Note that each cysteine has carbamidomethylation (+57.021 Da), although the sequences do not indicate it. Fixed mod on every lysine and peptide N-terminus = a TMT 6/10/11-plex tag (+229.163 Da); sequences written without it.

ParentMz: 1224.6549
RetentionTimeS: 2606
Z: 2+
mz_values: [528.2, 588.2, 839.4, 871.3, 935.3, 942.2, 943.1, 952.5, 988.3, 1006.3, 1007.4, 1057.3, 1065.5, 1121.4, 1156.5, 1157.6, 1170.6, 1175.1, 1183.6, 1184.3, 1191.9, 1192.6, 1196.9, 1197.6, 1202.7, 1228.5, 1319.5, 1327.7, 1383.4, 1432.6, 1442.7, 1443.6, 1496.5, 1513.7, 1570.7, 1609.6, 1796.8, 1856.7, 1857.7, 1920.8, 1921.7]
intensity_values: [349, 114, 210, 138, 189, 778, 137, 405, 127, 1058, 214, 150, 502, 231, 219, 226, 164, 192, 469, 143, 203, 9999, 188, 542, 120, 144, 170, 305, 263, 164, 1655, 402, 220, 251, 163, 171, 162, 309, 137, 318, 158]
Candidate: IGQPTLLLYVDAGPETM[+15.9949]TQR (firm)
Modifications: oxidation on M17; Chemical formula: C105[13C]4H179N26[15N]O34S; Bond coverage: 7 of 19; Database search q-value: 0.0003; From protein: Adenylate kinase isoenzyme 1 (AK1, P00568); Location: 109-128
Fragment matches: y_8 = 935.3, y_9 = 1006.3, y_10 = 1121.4, y_12 = 1383.4, y_13 = 1496.5, y_17 = 1920.8, b_3 = 528.2, b_6 = 839.4, b_7 = 952.5, b_8 = 1065.5, b_10 = 1327.7, b_11 = 1442.7, b_12 = 1513.7, y_9+i = 1007.4, b_11+i = 1443.6, y_17+i = 1921.7

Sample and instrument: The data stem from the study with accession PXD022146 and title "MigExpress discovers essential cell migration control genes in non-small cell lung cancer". Material from Homo sapiens was analysed. Sample conditions: material: cultured cells (cell lysate); medium: RPMI with 10% FBS. Digestion was done with trypsin. Instrument: Orbitrap Fusion Lumos (fragmentation by CID). MS2 resolution: low (0.5 m/z tolerance).